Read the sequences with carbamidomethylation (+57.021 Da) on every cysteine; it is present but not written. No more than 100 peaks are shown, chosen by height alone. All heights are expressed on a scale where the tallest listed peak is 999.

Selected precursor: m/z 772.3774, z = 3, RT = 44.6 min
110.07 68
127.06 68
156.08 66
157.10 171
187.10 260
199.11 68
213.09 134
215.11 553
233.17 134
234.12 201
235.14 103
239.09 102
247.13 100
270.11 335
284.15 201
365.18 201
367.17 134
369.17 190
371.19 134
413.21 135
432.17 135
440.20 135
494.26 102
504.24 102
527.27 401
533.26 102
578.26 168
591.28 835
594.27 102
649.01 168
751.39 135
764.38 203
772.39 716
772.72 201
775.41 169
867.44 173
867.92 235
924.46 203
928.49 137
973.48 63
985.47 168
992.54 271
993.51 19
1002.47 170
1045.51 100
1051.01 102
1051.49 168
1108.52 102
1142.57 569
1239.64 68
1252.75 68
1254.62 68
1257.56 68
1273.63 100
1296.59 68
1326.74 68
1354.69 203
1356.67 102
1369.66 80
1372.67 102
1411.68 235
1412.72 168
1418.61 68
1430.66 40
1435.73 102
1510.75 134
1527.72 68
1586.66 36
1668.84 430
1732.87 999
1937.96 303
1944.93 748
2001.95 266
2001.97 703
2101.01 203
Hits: {"VDVGPDPSLVYRPDVDPEM[Oxidation]AK": 0.99}
Calculated monoisotopic mass: 2314.1151 Da
Matched intensity: 41%
Backbone bonds with an ion: 10 of 20
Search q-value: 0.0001
Fragment annotation:
m/z 365.18: y3
m/z 591.28: y5
m/z 1732.87: y15
m/z 924.46: y16++
m/z 1944.93: y17
m/z 2001.97: y18
m/z 2101.01: y19
m/z 1051.01: y19++
m/z 1108.52: y20++
m/z 215.11: b2
m/z 371.19: b4
m/z 1142.57: b11
m/z 1510.75: b14
m/z 1937.96: y18-CH4SO
m/z 187.10: a2
m/z 213.09: internal PD

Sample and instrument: Enzyme used for proteolysis: trypsin.